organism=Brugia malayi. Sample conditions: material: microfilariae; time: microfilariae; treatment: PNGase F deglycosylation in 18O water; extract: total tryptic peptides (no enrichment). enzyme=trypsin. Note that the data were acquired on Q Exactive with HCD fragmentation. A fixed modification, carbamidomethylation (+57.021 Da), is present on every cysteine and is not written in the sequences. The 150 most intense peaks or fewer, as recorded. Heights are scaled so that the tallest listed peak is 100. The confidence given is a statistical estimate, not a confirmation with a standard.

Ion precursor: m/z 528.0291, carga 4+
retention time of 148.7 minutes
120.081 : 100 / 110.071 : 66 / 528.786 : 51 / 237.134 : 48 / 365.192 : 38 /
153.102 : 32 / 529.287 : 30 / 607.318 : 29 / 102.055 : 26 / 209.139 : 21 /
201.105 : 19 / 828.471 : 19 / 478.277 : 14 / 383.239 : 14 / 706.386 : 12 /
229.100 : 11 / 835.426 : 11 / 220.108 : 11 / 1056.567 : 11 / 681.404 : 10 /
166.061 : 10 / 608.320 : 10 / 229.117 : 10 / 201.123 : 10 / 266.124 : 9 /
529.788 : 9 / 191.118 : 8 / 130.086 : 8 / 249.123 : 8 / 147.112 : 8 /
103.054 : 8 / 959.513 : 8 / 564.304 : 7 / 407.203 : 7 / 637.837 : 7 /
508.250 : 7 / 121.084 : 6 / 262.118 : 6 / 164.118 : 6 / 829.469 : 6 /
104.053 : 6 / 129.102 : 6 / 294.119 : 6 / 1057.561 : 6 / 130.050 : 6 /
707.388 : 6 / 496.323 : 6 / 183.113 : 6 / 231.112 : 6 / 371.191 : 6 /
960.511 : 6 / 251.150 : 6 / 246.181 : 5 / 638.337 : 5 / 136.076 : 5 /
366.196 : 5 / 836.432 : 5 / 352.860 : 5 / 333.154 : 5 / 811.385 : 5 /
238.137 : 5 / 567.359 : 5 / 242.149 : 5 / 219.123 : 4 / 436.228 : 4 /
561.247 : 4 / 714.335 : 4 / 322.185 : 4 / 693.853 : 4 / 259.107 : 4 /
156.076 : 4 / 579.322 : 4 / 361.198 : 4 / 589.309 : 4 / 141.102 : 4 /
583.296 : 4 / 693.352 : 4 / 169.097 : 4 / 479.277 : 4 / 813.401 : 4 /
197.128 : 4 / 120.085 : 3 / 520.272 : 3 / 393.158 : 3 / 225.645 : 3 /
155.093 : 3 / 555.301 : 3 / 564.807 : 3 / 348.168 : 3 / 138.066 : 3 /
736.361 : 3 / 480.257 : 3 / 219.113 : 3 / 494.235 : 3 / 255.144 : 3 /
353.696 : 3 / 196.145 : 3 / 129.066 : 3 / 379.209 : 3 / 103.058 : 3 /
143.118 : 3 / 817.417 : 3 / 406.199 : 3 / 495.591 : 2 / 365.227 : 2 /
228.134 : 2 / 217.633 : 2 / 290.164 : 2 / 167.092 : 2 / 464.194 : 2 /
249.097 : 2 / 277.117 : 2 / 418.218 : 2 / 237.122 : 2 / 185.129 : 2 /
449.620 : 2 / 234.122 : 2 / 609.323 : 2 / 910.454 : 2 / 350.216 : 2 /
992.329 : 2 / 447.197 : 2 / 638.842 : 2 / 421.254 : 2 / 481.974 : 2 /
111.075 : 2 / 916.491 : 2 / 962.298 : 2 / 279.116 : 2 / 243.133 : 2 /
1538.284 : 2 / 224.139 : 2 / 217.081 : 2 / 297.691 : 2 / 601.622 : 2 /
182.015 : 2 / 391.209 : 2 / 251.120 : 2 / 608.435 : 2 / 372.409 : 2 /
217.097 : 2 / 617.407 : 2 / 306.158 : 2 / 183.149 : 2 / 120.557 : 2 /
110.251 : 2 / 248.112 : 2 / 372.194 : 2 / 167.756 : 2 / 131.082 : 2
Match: VHQLEVEFAPMFNALHVK (very strong, 99%)
Modifications: none; Elemental formula: C98H149N25O25S; Theoretical neutral mass: 2108.0877 Da; Explained intensity: 71%; Bond coverage: 16 of 17; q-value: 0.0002; Taxon: Brugia malayi; Observed mass: 2108.087 Da; Order not shown by the fragments: V1-H2
Peak labels:
102.055,Imm-E
103.058,Imm-E+i
104.053,Imm-M
110.071,Imm-H
111.075,Imm-H+i
120.081,Imm-F
121.084,Imm-F+i
129.102,y1-H2O
130.086,y1-NH3
141.102,internal AP-CO
147.112,y1
169.097,internal AP
185.129,internal AL
191.118,internal FA-CO
201.105,internal PM-CO
201.123,internal EV-CO
209.139,a2
219.113,internal FA
219.123,b2-H2O
229.100,internal PM
229.117,internal EV
234.122,internal FN-CO
237.134,b2
238.137,b2+i
242.149,internal QL
243.133,internal LE
246.181,y2
249.123,internal EF-CO
251.120,internal MF-CO
251.150,internal LH
259.107,internal EF-H2O
262.118,internal FN
266.124,internal HQ
277.117,internal EF
279.116,internal MF
322.185,internal ALH
333.154,internal FNA
348.168,b3-NH3
350.216,internal LHV
352.860,y9^3
353.696,b6^2
365.192,b3
365.227,y3-H2O
366.196,b3+i
371.191,internal QLE
372.194,internal QLE+i
379.209,internal HQL
383.239,y3
393.158,internal MFN
418.218,b7^2
421.254,internal ALHV
436.228,internal NALH
464.194,internal MFNA
478.277,b4
479.277,b4+i
480.257,y8^2
496.323,y4
508.250,internal HQLE
520.272,y9-NH3^2
561.247,internal PMFNA
564.304,y10^2
564.807,y10^2+i
567.359,y5
579.322,a5
589.309,b5-H2O
607.318,b5
608.320,b5+i
609.323,b5+2i
637.837,y11^2
638.337,y11^2+i
638.842,y11^2+2i
681.404,y6
693.352,y12-H2O^2
693.853,y12-H2O^2+i
706.386,b6
707.388,b6+i
817.417,b7-H2O
828.471,y7
829.469,y7+i
835.426,b7
836.432,b7+i
959.513,y8
960.511,y8+i
1056.567,y9
1057.561,y9+i